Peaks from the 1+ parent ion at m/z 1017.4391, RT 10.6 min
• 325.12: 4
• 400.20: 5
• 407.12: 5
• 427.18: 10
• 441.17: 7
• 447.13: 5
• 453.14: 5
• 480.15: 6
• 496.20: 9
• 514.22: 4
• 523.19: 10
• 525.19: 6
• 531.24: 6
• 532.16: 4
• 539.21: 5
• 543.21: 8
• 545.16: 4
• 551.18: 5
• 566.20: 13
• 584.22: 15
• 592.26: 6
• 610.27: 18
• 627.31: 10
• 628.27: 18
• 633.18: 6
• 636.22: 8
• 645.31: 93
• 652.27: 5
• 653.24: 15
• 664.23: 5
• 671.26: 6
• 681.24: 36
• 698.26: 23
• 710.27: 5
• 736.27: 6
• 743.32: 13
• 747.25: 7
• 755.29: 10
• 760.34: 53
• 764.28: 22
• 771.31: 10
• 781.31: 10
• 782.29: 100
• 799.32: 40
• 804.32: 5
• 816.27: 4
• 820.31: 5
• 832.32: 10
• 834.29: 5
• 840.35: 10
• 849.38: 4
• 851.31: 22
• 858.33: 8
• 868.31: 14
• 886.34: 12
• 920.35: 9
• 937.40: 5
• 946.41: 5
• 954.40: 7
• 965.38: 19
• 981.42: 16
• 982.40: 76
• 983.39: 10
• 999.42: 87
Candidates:
- QEDPNNTSL [99%]
Precursor error: -9.1 ppm | Intensity explained: 52% | Cleavages seen: 6 of 8 | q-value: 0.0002 | Protein: Nipped-B-like protein (NIPBL, Q6KC79) | Protein positions: 2125-2133 | Species: Homo sapiens | Order taken from the database: Q1-E2, P4-N5
Annotation:
• 325.12: 4 [?]
• 400.20: 5 [?]
• 407.12: 5 [?]
• 427.18: 10 [?]
• 441.17: 7 [internal-DPNN]
• 447.13: 5 [?]
• 453.14: 5 [?]
• 480.15: 6 [?]
• 496.20: 9 [?]
• 514.22: 4 [internal-PNNTS]
• 523.19: 10 [?]
• 525.19: 6 [?]
• 531.24: 6 [y5-17]
• 532.16: 4 [?]
• 539.21: 5 [?]
• 543.21: 8 [?]
• 545.16: 4 [?]
• 551.18: 5 [?]
• 566.20: 13 [?]
• 584.22: 15 [b5]
• 592.26: 6 [?]
• 610.27: 18 [?]
• 627.31: 10 [y6-18]
• 628.27: 18 [?]
• 633.18: 6 [?]
• 636.22: 8 [?]
• 645.31: 93 [y6]
• 652.27: 5 [?]
• 653.24: 15 [?]
• 664.23: 5 [?]
• 671.26: 6 [?]
• 681.24: 36 [b6-17]
• 698.26: 23 [b6]
• 710.27: 5 [?]
• 736.27: 6 [?]
• 743.32: 13 [y7-17]
• 747.25: 7 [?]
• 755.29: 10 [?]
• 760.34: 53 [y7]
• 764.28: 22 [?]
• 771.31: 10 [a7]
• 781.31: 10 [b7-18]
• 782.29: 100 [b7-17]
• 799.32: 40 [b7]
• 804.32: 5 [?]
• 816.27: 4 [?]
• 820.31: 5 [?]
• 832.32: 10 [?]
• 834.29: 5 [?]
• 840.35: 10 [?]
• 849.38: 4 [?]
• 851.31: 22 [?]
• 858.33: 8 [?]
• 868.31: 14 [?]
• 886.34: 12 [b8]
• 920.35: 9 [?]
• 937.40: 5 [?]
• 946.41: 5 [?]
• 954.40: 7 [?]
• 965.38: 19 [?]
• 981.42: 16 [?]
• 982.40: 76 [?]
• 983.39: 10 [?]
• 999.42: 87 [parent-18]

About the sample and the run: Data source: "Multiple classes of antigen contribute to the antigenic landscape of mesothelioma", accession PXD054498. The sample comes from Homo sapiens. Sample conditions: material: pleural effusion cells; clinical group: epithelioid malignant pleural mesothelioma; extract: HLA class I peptides (W6/32 immunoprecipitation). Note that the peptides were measured with no protease digestion. Instrument | Bruker Daltonics timsTOF series.